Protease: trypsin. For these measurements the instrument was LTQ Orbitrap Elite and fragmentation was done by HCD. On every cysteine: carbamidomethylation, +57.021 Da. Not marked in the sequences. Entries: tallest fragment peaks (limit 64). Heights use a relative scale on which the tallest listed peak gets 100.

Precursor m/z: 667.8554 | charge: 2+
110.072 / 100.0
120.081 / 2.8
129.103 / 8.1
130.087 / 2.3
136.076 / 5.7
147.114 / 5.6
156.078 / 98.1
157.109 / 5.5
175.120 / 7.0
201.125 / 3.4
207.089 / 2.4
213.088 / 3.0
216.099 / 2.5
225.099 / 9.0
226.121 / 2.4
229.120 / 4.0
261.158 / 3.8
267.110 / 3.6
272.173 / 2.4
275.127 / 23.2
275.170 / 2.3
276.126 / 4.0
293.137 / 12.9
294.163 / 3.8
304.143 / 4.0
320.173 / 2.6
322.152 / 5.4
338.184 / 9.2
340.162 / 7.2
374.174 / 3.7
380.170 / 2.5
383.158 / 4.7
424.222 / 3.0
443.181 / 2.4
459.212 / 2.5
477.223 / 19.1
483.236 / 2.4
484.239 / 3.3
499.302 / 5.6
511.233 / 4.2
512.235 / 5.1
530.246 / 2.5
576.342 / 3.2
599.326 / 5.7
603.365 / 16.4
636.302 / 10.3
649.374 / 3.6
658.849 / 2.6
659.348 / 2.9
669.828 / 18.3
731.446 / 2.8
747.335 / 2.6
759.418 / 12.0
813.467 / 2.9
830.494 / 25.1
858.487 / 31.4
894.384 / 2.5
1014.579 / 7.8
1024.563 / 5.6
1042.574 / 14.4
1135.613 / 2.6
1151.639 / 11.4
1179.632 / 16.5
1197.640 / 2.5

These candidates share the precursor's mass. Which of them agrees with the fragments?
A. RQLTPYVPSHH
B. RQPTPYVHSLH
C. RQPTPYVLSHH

Answer: A

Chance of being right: 99%
Annotation: {"156.08": "y1", "293.14": "y2", "380.17": "y3", "477.22": "y4", "499.30": "b4", "759.42": "b6", "858.49": "b7", "1042.57": "b9", "1179.63": "b10", "275.13": "y2-H2O", "459.21": "y4-H2O", "1024.56": "b9-H2O", "830.49": "a7", "1014.58": "a9", "1151.64": "a10", "658.85": "p-H2O^2", "659.35": "p-NH3^2", "207.09": "int SH-H2O", "225.10": "int SH", "304.14": "int PSH-H2O", "322.15": "int PSH", "110.07": "immonium H", "136.08": "immonium Y"}